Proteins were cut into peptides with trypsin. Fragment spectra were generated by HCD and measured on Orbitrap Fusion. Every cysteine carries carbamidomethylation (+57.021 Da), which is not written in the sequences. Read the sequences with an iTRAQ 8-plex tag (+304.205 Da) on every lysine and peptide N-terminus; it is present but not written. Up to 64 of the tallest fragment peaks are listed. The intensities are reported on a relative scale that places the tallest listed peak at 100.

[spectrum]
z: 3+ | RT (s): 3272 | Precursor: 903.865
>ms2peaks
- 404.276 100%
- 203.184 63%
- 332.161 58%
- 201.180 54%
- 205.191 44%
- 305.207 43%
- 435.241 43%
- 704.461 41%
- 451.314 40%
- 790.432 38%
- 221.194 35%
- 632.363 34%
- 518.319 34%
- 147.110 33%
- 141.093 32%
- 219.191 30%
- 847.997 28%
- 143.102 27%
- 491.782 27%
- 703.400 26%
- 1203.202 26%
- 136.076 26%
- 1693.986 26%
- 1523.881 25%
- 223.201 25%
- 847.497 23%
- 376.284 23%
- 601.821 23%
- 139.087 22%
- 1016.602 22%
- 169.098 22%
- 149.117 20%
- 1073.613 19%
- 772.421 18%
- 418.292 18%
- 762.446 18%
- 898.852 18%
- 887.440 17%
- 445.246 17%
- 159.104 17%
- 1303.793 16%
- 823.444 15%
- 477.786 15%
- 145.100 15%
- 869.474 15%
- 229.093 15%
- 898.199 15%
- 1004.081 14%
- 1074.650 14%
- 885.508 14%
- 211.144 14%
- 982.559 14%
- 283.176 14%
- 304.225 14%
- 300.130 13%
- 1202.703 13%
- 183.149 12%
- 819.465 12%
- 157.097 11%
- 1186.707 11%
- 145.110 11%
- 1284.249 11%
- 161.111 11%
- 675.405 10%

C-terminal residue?
The residue is lysine (K).

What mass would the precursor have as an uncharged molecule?
2708.573 Da, which is the difference m/z − 1.00728 multiplied by 3.

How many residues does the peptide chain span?
20 amino acid residues.

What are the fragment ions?
b1 (404.276), y4 (704.461), y1 (451.314), b5 (790.432), b3 (632.363), b2 (518.319), y13(2+)+i (847.997), b4 (703.400), imm Y (136.076), y13 (1693.986), y11 (1523.881), y13(2+) (847.497), a1 (376.284), b7 (1016.602), b8 (1073.613), b5-H2O (772.421), y11(2+) (762.446), y9 (1303.793), precursor-NH3(3+) (898.199), y16(2+) (1004.081), b6-H2O (885.508), internal-NNA (300.130), b9 (1186.707), a4 (675.405)

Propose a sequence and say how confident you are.
VNNASLIGLGYTQTLRPGVK
Confidence: high, 99%

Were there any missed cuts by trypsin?
No.

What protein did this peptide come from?
Non-selective voltage-gated ion channel VDAC3 (VDAC3, Q29380), residues 237 to 256 (other genes whose proteins hold it: 1).